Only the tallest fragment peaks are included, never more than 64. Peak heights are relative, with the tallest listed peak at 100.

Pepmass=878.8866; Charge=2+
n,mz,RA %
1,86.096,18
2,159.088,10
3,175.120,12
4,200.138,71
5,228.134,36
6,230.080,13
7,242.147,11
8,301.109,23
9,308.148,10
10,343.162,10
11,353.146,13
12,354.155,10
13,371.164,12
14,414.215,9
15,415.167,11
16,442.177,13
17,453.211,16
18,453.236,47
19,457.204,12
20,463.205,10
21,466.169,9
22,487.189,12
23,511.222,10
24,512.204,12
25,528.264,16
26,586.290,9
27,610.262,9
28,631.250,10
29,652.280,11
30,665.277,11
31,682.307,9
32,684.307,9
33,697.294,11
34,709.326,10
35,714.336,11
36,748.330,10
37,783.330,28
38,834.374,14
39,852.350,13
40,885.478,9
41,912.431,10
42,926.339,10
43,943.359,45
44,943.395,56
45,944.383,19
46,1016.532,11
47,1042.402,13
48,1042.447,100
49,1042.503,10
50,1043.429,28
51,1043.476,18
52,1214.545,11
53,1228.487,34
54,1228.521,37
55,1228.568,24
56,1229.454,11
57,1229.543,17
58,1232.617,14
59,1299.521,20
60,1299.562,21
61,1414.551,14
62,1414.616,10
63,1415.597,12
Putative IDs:
- NINDAWVC[+57.0215]TNDMFR as its M+1 isotope (90%)
Monoisotopic mass: 1754.7505 Da
Share of listed intensity explained: 40%
Backbone bonds with an ion: 8 of 13
Observed mass: 1755.759 Da (M+1 peak)
Residues the ladder does not order: N1-I2, N3-D4, C8-T9, N10-D11, M12-F13
What each peak is: immonium L/I (86.10) | y(1)+ (175.12) | a(2)+ (200.14) | b(2)+ (228.13) | internal IND (343.16) | y(3)+ (453.24) | b(4)+ (457.20) | b(5)-NH3+ (511.22) | y(5)-NH3+ (665.28) | y(5)+ (682.31) | b(6)-NH3+ (697.29) | y(7)-NH3+ (926.34) | y(7)+ (943.36) | y(8)+ (1042.45) | y(9)+ (1228.52) | y(10)+ (1299.56)

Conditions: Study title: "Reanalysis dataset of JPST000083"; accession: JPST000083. The sample was obtained from Homo sapiens. Enzyme used for proteolysis: trypsin. Which instrument? TripleTOF 5600.